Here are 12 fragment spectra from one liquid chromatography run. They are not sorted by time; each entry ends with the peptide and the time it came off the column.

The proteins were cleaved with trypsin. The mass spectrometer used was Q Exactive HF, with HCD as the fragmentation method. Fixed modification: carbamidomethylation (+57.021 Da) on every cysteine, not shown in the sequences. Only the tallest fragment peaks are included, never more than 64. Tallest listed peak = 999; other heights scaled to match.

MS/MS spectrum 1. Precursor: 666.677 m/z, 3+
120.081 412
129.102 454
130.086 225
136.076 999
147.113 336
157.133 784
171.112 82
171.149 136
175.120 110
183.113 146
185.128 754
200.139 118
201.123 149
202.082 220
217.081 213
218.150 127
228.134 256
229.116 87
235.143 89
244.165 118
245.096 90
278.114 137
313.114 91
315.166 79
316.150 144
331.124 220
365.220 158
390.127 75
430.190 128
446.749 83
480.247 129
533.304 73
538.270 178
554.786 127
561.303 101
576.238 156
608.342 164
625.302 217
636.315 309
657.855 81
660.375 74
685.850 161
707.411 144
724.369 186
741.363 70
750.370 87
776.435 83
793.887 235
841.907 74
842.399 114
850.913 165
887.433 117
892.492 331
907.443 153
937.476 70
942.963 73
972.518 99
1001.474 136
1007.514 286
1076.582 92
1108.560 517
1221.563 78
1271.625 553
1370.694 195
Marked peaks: 120.081 (imm F), 129.102 (y1-18), 130.086 (y1-17), 136.076 (imm Y), 147.113 (y1), 157.133 (a2), 183.113 (y3(2+)), 185.128 (b2), 200.139 (y2-18), 201.123 (y2-17), 202.082 (int NS), 217.081 (int SE), 218.150 (y2), 228.134 (int LN), 229.116 (int EV), 313.114 (int NSE-18), 315.166 (int LNS), 316.150 (int SEV), 331.124 (int NSE), 365.220 (y3), 430.190 (int NSEV), 446.749 (y8(2+)), 480.247 (y4), 554.786 (y10(2+)), 608.342 (y5), 636.315 (y11(2+)), 685.850 (y12(2+)), 707.411 (y6), 741.363 (y13-18(2+)), 750.370 (y13(2+)), 793.887 (y14(2+)), 841.907 (y15-18(2+)), 842.399 (y15-17(2+)), 850.913 (y15(2+)), 892.492 (y8), 907.443 (y16(2+)), 942.963 (y17(2+)), 1007.514 (y9), 1108.560 (y10), 1271.625 (y11), 1370.694 (y12)
Suggested sequence: LALNSEVYTDGQVKDFAK
ID confidence: 99%
tR = 34.9 min

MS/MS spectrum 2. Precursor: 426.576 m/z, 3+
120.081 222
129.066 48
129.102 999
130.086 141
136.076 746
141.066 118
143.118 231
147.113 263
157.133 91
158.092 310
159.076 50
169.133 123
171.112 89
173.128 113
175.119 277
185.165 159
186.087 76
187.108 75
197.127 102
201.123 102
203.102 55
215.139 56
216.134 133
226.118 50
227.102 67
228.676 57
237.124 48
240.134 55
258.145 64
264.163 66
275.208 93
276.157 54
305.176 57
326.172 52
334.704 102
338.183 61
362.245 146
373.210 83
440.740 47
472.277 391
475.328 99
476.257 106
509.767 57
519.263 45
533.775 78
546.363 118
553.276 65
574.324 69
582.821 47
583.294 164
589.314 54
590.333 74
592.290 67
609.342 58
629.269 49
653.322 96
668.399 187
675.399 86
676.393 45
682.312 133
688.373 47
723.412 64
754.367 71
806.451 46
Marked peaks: 129.102 (y1-18), 130.086 (y1-17), 147.113 (y1), 275.208 (y2), 362.245 (y3), 472.277 (b4), 475.328 (y4), 509.767 (y9-18(2+)), 546.363 (y5), 582.821 (y10(2+)), 675.399 (y6), 806.451 (y7)
Suggested sequence: LKETMEAISKK
ID confidence: 99%
tR = 15.2 min

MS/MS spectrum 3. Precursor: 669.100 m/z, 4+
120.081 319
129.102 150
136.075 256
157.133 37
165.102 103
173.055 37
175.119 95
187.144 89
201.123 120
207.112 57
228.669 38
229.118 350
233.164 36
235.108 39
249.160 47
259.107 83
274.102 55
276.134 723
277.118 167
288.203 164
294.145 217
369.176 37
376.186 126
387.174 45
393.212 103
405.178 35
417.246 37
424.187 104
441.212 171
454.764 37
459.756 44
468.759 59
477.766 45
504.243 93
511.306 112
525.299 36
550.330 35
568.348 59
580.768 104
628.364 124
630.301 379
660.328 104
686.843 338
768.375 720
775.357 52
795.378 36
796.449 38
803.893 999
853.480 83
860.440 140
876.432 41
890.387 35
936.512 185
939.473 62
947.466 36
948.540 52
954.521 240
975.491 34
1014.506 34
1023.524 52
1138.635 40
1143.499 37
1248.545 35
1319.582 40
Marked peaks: 136.075 (imm Y), 173.055 (b2), 175.119 (y1), 207.112 (int AY-28), 235.108 (int AY), 274.102 (b3), 288.203 (y2), 369.176 (b4-18), 417.246 (y3), 468.759 (b10-18(2+)), 477.766 (b10(2+)), 525.299 (b11-18(2+)), 580.768 (y9(2+)), 628.364 (b6), 630.301 (y10(2+)), 660.328 (y5), 686.843 (y11(2+)), 768.375 (y12(2+)), 775.357 (y6), 795.378 (y13-17(2+)), 796.449 (b8), 803.893 (y13(2+)), 853.480 (b9), 860.440 (y14(2+)), 890.387 (y7), 936.512 (b10-18), 939.473 (y16(2+)), 954.521 (b10), 1014.506 (y18-18(2+)), 1023.524 (y18(2+)), 1138.635 (b12), 1143.499 (y9-17)
Suggested sequence: GDTIKLPAGTIAYLVNRDDNEELR
ID confidence: 99%
tR = 41.4 min

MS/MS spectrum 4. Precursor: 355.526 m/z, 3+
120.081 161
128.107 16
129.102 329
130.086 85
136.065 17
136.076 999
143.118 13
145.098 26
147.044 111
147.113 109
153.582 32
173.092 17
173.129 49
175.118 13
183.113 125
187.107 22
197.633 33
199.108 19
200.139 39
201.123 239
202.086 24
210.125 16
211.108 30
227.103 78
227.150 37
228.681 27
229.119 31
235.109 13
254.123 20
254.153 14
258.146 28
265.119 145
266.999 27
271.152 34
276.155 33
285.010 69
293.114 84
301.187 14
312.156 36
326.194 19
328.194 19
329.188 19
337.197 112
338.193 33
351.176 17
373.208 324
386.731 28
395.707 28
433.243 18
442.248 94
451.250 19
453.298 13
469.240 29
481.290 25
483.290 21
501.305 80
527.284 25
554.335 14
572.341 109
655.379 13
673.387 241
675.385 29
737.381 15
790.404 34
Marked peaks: 129.102 (y1-18), 130.086 (y1-17), 136.076 (imm Y), 145.098 (int TA-28), 147.113 (y1), 173.092 (int TA), 173.129 (int VT-28), 183.113 (int VT-18), 187.107 (y3(2+)), 199.108 (int PE-28), 200.139 (int AK), 201.123 (int VT), 211.108 (int EV-18), 227.103 (int PE), 229.119 (int EV), 258.146 (y2-18), 265.119 (a2), 276.155 (y2), 293.114 (b2), 301.187 (int TAK), 328.194 (y6-18(2+)), 337.197 (y6(2+)), 373.208 (y3), 386.731 (y7(2+)), 442.248 (y8-18(2+)), 451.250 (y8(2+)), 483.290 (y4-18), 501.305 (y4), 554.335 (y5-18), 572.341 (y5), 655.379 (y6-18), 673.387 (y6)
Suggested sequence: YEVTAKPEK
ID confidence: 99%
tR = 12.5 min

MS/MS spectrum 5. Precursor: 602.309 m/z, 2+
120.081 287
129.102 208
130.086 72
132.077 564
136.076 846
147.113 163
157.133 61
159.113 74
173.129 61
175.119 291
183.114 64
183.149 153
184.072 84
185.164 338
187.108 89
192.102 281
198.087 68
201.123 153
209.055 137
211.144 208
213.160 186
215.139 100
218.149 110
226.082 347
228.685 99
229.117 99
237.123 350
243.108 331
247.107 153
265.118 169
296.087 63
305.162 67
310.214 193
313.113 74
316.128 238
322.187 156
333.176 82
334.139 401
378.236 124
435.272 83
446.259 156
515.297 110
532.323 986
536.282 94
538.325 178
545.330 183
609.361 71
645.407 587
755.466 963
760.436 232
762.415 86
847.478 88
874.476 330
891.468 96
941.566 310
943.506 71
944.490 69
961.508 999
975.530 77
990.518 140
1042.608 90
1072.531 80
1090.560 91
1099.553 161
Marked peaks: 120.081 (imm F), 175.119 (y1), 226.082 (b2-17), 243.108 (b2), 305.162 (y2-17), 313.113 (b3-17), 322.187 (y2), 435.272 (y3), 515.297 (y4-17), 532.323 (y4), 536.282 (y9-18(2+)), 645.407 (y5), 760.436 (y6), 874.476 (y7), 943.506 (y8-18), 944.490 (y8-17), 961.508 (y8), 1072.531 (y9-17)
Suggested sequence: NQSNDLPIFR
ID confidence: 99%
tR = 36.3 min

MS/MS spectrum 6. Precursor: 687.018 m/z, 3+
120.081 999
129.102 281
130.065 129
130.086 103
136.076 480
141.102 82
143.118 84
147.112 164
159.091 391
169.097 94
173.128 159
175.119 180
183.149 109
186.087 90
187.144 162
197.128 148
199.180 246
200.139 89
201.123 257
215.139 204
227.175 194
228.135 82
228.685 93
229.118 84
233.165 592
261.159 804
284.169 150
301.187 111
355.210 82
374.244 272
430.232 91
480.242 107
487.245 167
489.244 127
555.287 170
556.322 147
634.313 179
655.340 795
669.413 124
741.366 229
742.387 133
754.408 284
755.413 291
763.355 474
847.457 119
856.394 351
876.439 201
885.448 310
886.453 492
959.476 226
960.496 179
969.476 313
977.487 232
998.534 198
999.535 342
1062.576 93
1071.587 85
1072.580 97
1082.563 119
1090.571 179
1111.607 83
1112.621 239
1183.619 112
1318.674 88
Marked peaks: 120.081 (imm F), 129.102 (y1-18), 130.086 (y1-17), 147.112 (y1), 159.091 (imm W), 187.144 (int LT-28), 197.128 (int LT-18), 199.180 (int LL-28), 201.123 (int LD-28), 215.139 (int LT), 227.175 (int LL), 229.118 (int LD), 284.169 (y2), 355.210 (y3), 480.242 (b8-18(2+)), 487.245 (b4), 489.244 (b8(2+)), 555.287 (y5), 634.313 (b5), 741.366 (y6), 763.355 (b6), 856.394 (y7), 876.439 (b7), 886.453 (y15(2+)), 959.476 (b8-18), 969.476 (y8), 977.487 (b8), 1062.576 (a9), 1082.563 (y9), 1090.571 (b9), 1183.619 (y10), 1318.674 (b11)
Suggested sequence: RMAQFELTLLDWAEAHK
ID confidence: 99%
tR = 45.5 min

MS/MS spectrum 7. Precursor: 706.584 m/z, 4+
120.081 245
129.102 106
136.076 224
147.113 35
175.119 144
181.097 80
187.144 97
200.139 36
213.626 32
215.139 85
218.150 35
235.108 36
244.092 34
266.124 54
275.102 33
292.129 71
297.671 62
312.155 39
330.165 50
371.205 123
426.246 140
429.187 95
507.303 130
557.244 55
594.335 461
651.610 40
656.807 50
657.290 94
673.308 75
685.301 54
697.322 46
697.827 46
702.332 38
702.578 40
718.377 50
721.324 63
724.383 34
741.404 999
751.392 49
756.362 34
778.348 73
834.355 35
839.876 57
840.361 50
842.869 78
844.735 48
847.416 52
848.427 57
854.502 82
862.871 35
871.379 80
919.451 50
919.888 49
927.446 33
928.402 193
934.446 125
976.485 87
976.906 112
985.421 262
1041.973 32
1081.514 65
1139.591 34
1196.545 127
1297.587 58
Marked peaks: 120.081 (imm F), 136.076 (imm Y), 175.119 (y1), 235.108 (int FS), 244.092 (int EN), 266.124 (int QH), 275.102 (b2-17), 292.129 (b2), 297.671 (y5(2+)), 371.205 (y6(2+)), 429.187 (b3), 507.303 (y4), 557.244 (b4), 594.335 (y5), 656.807 (b11(2+)), 657.290 (b17(3+)), 685.301 (b5), 702.332 (precursor-17(4+)), 702.578 (precursor-17(4+) M+1), 721.324 (b12(2+)), 724.383 (y6-17), 741.404 (y6), 756.362 (y13(2+)), 778.348 (b13(2+)), 834.355 (b14-17(2+)), 842.869 (b14(2+)), 844.735 (y22(3+)), 862.871 (b15-17(2+)), 871.379 (b15(2+)), 919.888 (b16-17(2+)), 927.446 (b8), 928.402 (b16(2+)), 976.906 (b17-17(2+)), 985.421 (b17(2+)), 1041.973 (b18(2+)), 1139.591 (y10)
Suggested sequence: YQHQQGGKQEQENEGNNIFSGFKR
ID confidence: 99%
tR = 28.1 min

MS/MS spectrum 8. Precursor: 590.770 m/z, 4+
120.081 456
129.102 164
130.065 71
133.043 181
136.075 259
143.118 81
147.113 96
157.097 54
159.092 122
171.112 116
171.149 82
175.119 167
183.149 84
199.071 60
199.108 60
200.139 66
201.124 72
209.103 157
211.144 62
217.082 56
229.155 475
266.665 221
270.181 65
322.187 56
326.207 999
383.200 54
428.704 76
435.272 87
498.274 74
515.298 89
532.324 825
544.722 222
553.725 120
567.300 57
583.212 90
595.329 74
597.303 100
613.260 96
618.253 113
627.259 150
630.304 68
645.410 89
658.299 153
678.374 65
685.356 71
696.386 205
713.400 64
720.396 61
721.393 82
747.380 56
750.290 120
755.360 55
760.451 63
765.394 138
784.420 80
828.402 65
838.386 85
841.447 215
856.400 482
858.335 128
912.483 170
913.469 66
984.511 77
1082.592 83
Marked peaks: 120.081 (imm F), 175.119 (y1), 209.103 (b2), 266.665 (y4(2+)), 322.187 (y2), 435.272 (y3), 515.298 (y4-17), 532.324 (y4), 544.722 (b11-18(2+)), 553.725 (b11(2+)), 583.212 (b6), 618.253 (b12-18(2+)), 627.259 (b12(2+)), 645.410 (y5), 750.290 (b14(2+)), 755.360 (y13-18(2+)), 858.335 (b16(2+))
Suggested sequence: HADGSDIHDGTFMDTDIPLFR
ID confidence: 99%
tR = 42.6 min

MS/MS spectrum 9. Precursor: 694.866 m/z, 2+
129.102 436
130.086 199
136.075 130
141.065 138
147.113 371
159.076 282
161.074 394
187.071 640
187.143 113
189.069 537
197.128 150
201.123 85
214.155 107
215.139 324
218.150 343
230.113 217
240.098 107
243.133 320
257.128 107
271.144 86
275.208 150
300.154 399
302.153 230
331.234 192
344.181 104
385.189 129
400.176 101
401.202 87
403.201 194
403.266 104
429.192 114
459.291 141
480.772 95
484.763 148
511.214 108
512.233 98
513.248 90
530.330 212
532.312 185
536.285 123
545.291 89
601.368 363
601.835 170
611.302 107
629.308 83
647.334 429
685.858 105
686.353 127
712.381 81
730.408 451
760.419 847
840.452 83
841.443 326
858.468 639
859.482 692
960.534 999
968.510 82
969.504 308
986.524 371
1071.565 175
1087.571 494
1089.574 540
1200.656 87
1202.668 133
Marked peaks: 129.102 (y1-18), 130.086 (y1-17), 147.113 (y1), 159.076 (a2), 187.071 (b2), 201.123 (int TV), 215.139 (int EL-28), 243.133 (int EL), 275.208 (y2), 300.154 (b3), 344.181 (int LET), 401.202 (a4), 403.266 (y3), 429.192 (b4), 480.772 (y8(2+)), 512.233 (b5-18), 532.312 (y4), 536.285 (y9-18(2+)), 545.291 (y9(2+)), 601.835 (y10(2+)), 611.302 (b6-18), 629.308 (b6), 647.334 (y5), 685.858 (precursor-18(2+)), 686.353 (precursor-17(2+)), 760.419 (y6), 859.482 (y7), 960.534 (y8), 1071.565 (y9-18), 1089.574 (y9), 1202.668 (y10)
Suggested sequence: GELETVLDEQKK
ID confidence: 99%
tR = 29.7 min

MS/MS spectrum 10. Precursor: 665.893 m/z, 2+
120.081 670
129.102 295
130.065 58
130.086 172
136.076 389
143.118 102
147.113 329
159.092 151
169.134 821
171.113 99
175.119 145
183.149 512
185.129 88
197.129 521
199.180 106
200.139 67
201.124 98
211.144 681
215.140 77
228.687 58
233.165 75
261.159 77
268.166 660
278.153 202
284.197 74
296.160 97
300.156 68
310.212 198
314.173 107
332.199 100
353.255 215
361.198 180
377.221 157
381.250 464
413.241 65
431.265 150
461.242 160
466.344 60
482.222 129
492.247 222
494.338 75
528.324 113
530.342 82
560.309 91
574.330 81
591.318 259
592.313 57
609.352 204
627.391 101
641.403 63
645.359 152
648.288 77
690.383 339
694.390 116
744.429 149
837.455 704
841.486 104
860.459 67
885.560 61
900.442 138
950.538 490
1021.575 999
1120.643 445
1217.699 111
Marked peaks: 120.081 (imm F), 129.102 (y1-18), 130.086 (y1-17), 143.118 (int VA-28), 147.113 (y1), 169.134 (int PV-28), 171.113 (int VA), 183.149 (a2), 185.129 (int AL), 197.129 (int PV), 211.144 (b2), 233.165 (int LF-28), 261.159 (int LF), 268.166 (int PVA), 278.153 (y2), 284.197 (int VAL), 310.212 (b3), 314.173 (int VVD), 332.199 (int ALF), 353.255 (a4), 377.221 (y3), 381.250 (b4), 413.241 (int VVDV), 431.265 (int VALF), 461.242 (int FVVD), 492.247 (y4), 494.338 (b5), 591.318 (y5), 609.352 (y11(2+)), 627.391 (int PVALFV), 641.403 (b6), 690.383 (y6), 837.455 (y7), 950.538 (y8), 1021.575 (y9), 1120.643 (y10), 1217.699 (y11)
Suggested sequence: LPVALFVVDVMK
ID confidence: 99%
tR = 48.4 min

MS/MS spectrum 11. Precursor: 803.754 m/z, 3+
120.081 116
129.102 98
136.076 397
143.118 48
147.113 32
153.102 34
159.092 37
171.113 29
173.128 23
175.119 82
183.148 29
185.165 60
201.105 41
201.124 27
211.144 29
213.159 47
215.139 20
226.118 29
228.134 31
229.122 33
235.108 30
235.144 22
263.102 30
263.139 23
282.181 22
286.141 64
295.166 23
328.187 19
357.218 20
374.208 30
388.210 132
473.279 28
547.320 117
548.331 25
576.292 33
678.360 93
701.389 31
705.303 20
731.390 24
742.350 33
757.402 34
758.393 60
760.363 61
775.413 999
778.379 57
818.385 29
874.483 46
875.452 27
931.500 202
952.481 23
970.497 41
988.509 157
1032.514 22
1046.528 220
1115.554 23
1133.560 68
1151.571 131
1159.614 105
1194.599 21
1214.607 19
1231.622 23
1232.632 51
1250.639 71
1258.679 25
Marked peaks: 120.081 (imm F), 136.076 (imm Y), 143.118 (a2), 153.102 (b2-18), 171.113 (b2), 175.119 (y1), 183.148 (int PL-28), 185.165 (int VI-28), 211.144 (int PL), 213.159 (int VI), 215.139 (int TI), 228.134 (b3), 235.108 (int SF), 235.144 (int YV-28), 263.139 (int YV), 282.181 (int APL), 286.141 (int IDG), 328.187 (int VID), 374.208 (int PLY), 388.210 (y7(2+)), 547.320 (y5), 678.360 (y6), 701.389 (int PLYVID), 757.402 (y7-18), 758.393 (y7-17), 760.363 (b9-18), 775.413 (y7), 778.379 (b9), 874.483 (y8), 931.500 (y9), 970.497 (b11-18), 988.509 (b11), 1046.528 (y10), 1133.560 (b12-18), 1151.571 (b12), 1159.614 (y11), 1232.632 (b13-18), 1250.639 (b13), 1258.679 (y12)
Suggested sequence: GIGSFGSTAPLYVIDGVPMGTTIR
ID confidence: 99%
tR = 46.5 min

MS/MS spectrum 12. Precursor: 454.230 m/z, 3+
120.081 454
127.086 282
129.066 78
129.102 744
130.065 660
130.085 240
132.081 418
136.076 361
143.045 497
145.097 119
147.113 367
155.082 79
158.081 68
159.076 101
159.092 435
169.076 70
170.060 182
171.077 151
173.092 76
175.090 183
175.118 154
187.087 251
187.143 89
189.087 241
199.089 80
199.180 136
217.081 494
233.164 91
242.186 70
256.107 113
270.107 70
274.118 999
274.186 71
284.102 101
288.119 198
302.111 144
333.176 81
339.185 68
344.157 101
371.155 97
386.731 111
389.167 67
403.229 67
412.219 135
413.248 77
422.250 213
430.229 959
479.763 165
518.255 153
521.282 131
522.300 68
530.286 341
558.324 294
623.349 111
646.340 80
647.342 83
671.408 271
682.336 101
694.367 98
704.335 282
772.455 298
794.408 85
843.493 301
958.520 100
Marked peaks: 127.086 (int PG-28), 129.102 (y1-18), 130.085 (y1-17), 145.097 (int AT-28), 147.113 (y1), 155.082 (int PG), 159.092 (imm W), 173.092 (int AT), 189.087 (int TD-28), 217.081 (int TD), 242.186 (int LK), 270.107 (int TDA-18), 274.118 (a2), 284.102 (b2-18), 288.119 (int TDA), 302.111 (b2), 333.176 (y3), 386.731 (y7(2+)), 389.167 (int TDAT), 412.219 (y4-18), 413.248 (y8-18(2+)), 422.250 (y8(2+)), 430.229 (y4), 479.763 (y9(2+)), 521.282 (y10-18(2+)), 530.286 (y10(2+)), 558.324 (y5), 671.408 (y6), 772.455 (y7), 843.493 (y8), 958.520 (y9)
Suggested sequence: DWTDATLKPGEK
ID confidence: 99%
tR = 28.2 min